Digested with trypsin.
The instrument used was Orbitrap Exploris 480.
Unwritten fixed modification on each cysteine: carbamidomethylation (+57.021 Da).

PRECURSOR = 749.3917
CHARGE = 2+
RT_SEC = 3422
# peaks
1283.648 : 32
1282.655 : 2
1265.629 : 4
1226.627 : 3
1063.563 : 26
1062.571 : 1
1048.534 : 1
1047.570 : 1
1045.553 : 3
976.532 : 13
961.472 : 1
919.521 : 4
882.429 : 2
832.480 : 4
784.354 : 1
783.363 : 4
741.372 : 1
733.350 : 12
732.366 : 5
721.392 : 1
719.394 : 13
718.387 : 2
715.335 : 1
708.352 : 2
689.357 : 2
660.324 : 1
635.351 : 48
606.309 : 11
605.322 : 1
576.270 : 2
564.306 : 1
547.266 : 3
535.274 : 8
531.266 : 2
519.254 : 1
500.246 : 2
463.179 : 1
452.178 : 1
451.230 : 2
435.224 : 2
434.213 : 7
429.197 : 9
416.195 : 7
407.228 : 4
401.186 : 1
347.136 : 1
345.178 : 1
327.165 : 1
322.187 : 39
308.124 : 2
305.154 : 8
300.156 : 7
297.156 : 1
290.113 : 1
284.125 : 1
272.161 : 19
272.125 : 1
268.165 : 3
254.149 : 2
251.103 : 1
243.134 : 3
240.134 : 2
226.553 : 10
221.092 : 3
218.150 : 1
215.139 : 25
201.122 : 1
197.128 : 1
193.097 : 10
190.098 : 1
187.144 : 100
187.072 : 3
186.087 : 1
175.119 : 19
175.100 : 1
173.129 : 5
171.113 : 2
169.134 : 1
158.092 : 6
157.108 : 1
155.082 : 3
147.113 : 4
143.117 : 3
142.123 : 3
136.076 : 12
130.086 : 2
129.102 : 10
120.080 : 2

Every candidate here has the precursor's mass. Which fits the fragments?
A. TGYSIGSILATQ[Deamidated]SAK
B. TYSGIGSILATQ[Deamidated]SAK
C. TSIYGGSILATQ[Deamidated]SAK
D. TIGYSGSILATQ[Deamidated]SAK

D, TIGYSGSILATQ[Deamidated]SAK.

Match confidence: highly likely, 95%
Fragment matches: 129.102 (y1-H2O) | 130.086 (y1-NH3) | 136.076 (imm. Y) | 143.117 (internal-IG-CO) | 147.113 (y1) | 171.113 (internal-IG) | 187.144 (a2) | 193.097 (internal-GY-CO) | 197.128 (b2-H2O) | 201.122 (y2-NH3) | 215.139 (b2) | 218.150 (y2) | 221.092 (internal-GY) | 251.103 (internal-YS) | 254.149 (b3-H2O) | 272.161 (b3) | 290.113 (internal-GYS-H2O) | 308.124 (internal-GYS) | 345.178 (internal-SGSI) | 407.228 (a4) | 435.224 (b4) | 535.274 (y5) | 606.309 (y6) | 719.394 (y7) | 832.480 (y8) | 976.532 (y10) | 1045.553 (y11-H2O) | 1063.563 (y11) | 1226.627 (y12) | 1265.629 (y13-H2O) | 1283.648 (y13)